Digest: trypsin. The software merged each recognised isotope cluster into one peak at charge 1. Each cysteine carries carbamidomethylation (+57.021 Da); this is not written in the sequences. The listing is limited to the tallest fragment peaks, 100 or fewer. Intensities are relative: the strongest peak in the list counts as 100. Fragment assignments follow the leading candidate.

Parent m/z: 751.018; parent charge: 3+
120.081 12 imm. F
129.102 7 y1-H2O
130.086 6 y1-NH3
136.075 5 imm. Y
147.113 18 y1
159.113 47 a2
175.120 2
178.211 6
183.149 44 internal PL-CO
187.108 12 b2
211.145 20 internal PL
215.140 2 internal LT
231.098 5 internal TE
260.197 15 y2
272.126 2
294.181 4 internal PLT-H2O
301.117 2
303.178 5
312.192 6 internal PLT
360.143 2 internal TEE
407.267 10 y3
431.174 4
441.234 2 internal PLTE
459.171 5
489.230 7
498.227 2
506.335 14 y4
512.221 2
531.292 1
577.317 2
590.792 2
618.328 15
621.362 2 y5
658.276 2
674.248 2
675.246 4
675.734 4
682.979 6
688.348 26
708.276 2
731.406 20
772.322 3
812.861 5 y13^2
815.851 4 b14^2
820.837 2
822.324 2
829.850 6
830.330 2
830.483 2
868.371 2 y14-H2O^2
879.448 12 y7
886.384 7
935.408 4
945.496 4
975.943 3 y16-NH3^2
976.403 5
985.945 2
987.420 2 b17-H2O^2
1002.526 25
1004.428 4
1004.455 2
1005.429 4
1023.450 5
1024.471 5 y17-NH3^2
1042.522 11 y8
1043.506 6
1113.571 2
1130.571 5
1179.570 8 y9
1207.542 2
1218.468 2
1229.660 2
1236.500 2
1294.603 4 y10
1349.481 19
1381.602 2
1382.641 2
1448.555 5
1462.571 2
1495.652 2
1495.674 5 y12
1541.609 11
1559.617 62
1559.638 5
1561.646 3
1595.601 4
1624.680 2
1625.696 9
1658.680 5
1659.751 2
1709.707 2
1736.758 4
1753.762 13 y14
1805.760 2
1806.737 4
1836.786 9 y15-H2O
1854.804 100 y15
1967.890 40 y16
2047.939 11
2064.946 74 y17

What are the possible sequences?
SVPLTEENSDHYEEDVFIK
Certainty: near certain, 99%